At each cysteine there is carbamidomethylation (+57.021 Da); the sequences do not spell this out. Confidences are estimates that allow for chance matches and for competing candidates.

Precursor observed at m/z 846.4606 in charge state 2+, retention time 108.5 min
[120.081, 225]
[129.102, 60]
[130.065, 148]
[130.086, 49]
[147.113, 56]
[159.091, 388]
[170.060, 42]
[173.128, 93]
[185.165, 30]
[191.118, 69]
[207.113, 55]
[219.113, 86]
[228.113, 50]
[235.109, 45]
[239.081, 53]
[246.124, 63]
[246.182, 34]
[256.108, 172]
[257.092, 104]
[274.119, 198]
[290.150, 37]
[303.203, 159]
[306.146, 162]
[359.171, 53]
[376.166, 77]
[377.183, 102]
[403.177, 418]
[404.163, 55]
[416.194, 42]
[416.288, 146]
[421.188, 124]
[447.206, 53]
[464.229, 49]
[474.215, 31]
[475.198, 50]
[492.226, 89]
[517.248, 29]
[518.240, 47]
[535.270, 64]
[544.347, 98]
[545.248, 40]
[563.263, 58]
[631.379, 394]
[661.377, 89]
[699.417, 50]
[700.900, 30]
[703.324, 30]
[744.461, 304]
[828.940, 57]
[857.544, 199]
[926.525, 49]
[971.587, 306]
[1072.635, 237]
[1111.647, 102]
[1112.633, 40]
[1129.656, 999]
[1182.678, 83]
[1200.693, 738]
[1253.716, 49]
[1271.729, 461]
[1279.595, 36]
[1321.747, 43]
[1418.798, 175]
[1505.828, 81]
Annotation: 147.113 -> y1+ | 246.182 -> y2+ | 303.203 -> y3+ | 416.288 -> y4+ | 544.347 -> y5+ | 631.379 -> y6+ | 744.461 -> y7+ | 857.544 -> y8+ | 971.587 -> y9+ | 1072.635 -> y10+ | 1129.656 -> y11+ | 1200.693 -> y12+ | 1271.729 -> y13+ | 1418.798 -> y14+ | 1505.828 -> y15+ | 274.119 -> b2+ | 421.188 -> b3+ | 492.226 -> b4+ | 563.263 -> b5+ | 129.102 -> y1-H2O+ | 130.086 -> y1-NH3+ | 1111.647 -> y11-H2O+ | 1112.633 -> y11-NH3+ | 1182.678 -> y12-H2O+ | 1253.716 -> y13-H2O+ | 700.900 -> y14-H2O++ | 256.108 -> b2-H2O+ | 403.177 -> b3-H2O+ | 474.215 -> b4-H2O+ | 545.248 -> b5-H2O+ | 703.324 -> b7-H2O+ | 246.124 -> a2+ | 464.229 -> a4+ | 535.270 -> a5+ | 191.118 -> internal FA-CO | 207.113 -> internal SF-CO | 219.113 -> internal FA | 235.109 -> internal SF | 290.150 -> internal FAA | 306.146 -> internal SFA | 377.183 -> internal SFAA | 120.081 -> immonium F | 159.091 -> immonium W
Call: WSFAAGTNLLSQLGVK (0.99)
Modified residues: none | Theoretical neutral mass: 1690.9043 Da | Mass error: +1.4 ppm | Bonds covered: 15 of 15 | From protein: Protein NLRC3 (KIW84_023345, A0A9D4YDX6) | Observed mass: 1690.907 Da | Residues the ladder does not order: none

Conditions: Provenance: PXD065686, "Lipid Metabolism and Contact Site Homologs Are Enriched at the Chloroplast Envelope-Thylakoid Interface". The sample was obtained from Lathyrus oleraceus. Experimental condition: material: chloroplast membrane fraction; extract: sucrose gradient membrane fraction, in-gel tryptic digest. Protease: trypsin. Recorded on Orbitrap Eclipse.